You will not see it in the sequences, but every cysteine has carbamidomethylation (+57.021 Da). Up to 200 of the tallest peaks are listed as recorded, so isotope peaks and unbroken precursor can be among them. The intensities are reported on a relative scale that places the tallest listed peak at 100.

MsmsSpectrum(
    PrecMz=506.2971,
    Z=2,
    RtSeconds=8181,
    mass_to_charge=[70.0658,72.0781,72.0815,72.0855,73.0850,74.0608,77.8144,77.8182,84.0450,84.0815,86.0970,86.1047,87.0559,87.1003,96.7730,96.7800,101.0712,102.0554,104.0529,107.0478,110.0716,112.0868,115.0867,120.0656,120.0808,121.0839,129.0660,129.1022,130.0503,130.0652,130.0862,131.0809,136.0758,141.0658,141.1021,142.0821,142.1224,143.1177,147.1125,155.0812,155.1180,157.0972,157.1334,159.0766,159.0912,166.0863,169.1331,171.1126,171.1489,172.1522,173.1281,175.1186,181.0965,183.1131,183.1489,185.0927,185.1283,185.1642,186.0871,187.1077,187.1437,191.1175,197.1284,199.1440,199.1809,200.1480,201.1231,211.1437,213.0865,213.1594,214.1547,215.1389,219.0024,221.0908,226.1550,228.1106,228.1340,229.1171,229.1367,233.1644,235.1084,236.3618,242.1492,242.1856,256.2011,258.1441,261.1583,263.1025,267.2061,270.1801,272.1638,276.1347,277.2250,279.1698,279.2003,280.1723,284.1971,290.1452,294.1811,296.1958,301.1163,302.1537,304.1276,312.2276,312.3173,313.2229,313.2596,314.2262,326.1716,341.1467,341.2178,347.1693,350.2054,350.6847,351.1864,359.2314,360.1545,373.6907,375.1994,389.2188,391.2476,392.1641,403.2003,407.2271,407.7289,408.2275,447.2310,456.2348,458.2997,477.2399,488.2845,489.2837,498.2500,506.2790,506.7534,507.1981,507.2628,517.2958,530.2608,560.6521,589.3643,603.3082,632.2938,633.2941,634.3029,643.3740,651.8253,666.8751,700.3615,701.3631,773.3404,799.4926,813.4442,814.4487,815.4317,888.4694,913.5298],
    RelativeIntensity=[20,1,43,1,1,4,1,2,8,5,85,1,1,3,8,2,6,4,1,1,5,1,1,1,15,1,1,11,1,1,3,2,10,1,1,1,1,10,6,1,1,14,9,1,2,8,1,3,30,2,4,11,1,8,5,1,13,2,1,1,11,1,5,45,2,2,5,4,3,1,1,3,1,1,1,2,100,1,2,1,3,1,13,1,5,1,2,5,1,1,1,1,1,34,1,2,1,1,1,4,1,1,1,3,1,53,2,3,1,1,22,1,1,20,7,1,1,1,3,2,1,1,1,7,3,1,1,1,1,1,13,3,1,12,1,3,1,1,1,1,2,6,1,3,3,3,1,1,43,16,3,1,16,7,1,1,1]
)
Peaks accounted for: {"175.1186": "y1", "375.1994": "y3", "488.2845": "y4", "603.3082": "y5", "700.3615": "y6", "350.6847": "y6++", "813.4442": "y7", "407.2271": "y7++", "199.1440": "b2", "312.2276": "b3", "171.1489": "a2", "157.1334": "int(LA-CO)", "183.1489": "int(LP-CO)", "185.0927": "int(PD-CO)", "185.1283": "int(LA)", "185.1642": "int(VL-CO)", "201.1231": "int(DL-CO)", "211.1437": "int(LP)", "213.0865": "int(PD)", "213.1594": "int(VL)", "229.1171": "int(DL)", "326.1716": "int(LPD)", "70.0658": "immonium P", "72.0815": "immonium V", "84.0450": "immonium E-H2O", "86.0970": "immonium L/I", "102.0554": "immonium E", "112.0868": "immonium R-NH3", "73.0850": "immonium V M+1", "87.1003": "immonium L/I M+1", "172.1522": "a2 M+1", "200.1480": "b2 M+1", "351.1864": "y6++ M+1", "407.7289": "y7++ M+1", "408.2275": "y7++ M+2", "489.2837": "y4 M+1", "701.3631": "y6 M+1", "814.4487": "y7 M+1"}
Best hit: VVLPDLAER [high]
Modified residues: none
Formula: C45H78N12O14
Calculated monoisotopic mass: 1010.5760 Da
Precursor mass error: +3.6 ppm
Matched intensity: 47%
Bonds covered: 6 of 8
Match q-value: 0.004
Measured neutral mass: 1010.580 Da

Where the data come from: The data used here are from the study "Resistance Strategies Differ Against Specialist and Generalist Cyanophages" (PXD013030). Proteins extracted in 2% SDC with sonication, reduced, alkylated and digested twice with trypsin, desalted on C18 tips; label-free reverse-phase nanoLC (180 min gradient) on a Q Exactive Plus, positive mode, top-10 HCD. Experimental condition: organism: Synechococcus; treatment: cyanophage infection. Protein digestion was performed with trypsin. The data were collected using HCD fragmentation.